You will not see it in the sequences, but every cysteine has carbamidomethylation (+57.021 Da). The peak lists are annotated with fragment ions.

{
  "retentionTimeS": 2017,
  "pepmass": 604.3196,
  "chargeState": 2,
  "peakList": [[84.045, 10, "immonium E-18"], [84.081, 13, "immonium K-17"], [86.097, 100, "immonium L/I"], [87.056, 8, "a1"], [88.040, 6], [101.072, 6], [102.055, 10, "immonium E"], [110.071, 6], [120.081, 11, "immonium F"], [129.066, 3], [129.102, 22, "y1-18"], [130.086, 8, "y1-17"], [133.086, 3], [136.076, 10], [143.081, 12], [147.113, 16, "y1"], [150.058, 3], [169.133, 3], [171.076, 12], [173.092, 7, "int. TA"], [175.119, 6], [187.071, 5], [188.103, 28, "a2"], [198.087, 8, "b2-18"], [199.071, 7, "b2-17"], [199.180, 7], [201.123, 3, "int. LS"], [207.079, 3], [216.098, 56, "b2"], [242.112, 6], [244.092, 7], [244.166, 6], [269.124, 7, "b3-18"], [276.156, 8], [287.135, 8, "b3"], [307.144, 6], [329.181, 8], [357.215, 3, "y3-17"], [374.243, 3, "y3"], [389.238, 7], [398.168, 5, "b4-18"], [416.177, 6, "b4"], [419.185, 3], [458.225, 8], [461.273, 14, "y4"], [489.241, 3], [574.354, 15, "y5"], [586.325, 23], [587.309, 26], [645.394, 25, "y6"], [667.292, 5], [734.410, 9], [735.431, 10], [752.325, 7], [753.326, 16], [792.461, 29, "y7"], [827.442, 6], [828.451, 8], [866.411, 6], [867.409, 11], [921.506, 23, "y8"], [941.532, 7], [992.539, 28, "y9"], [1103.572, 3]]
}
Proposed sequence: NTAEFALSNLK [high]
Elemental formula: C53H86N14O18; Theoretical neutral mass: 1206.6245 Da; Mass error: +0.2 ppm; Matched intensity: 62%; Bond coverage: 8 of 10; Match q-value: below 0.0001

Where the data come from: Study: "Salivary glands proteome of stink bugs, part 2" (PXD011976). Source organism: Nezara viridula. Sample details: material: salivary glands; sex and stage: mature female; extract: soluble protein extract, trypsin digest. Proteins were digested with trypsin. Instrument: Q Exactive Plus.